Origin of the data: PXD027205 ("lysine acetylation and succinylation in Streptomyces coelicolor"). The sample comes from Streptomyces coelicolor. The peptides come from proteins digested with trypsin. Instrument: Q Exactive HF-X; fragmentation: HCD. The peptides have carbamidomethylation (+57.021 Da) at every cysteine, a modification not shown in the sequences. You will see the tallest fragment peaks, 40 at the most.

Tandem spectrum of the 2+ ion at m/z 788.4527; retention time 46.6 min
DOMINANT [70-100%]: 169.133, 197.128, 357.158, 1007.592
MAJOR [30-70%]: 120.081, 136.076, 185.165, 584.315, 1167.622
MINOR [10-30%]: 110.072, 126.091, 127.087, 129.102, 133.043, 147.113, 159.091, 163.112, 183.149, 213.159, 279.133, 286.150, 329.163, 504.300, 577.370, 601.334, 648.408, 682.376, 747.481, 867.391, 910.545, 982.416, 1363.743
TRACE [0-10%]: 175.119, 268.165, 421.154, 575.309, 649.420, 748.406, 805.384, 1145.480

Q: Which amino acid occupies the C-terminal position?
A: That is lysine (K).

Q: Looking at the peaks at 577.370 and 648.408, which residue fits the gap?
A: The separation is 71.038, consistent with alanine (A) at residue mass 71.037.

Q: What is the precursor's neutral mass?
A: The calculation (m/z − 1.00728) × 2 returns 1574.891 Da.

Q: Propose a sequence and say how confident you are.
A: IVPVCPYVAK[+42.0106]FLK
Chance of being right: 99%
Other contenders: n/a

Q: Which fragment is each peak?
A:
120.081 immonium F
126.091 immonium K(ac)-17
129.102 y1-18
133.043 immonium C(cam)
136.076 immonium Y
147.113 y1
169.133 internal-VP-28
185.165 a2
197.128 internal-VP
213.159 b2
357.158 internal-PVC
421.154 internal-CPY
504.300 y8^2
577.370 y4
584.315 y9^2
601.334 internal-PYVAK[+42.0106]
648.408 y5
682.376 y11^2
747.481 y6
748.406 internal-PYVAK[+42.0106]F
910.545 y7
1007.592 y8
1167.622 y9
1363.743 y11

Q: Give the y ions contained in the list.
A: y1, y4, y5, y6, y7, y8, y9 and y11.

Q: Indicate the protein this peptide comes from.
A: N-acetyltransferase domain-containing protein (SCO7730, Q9AJZ8), residues 75 to 87.

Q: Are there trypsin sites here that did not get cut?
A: No, none.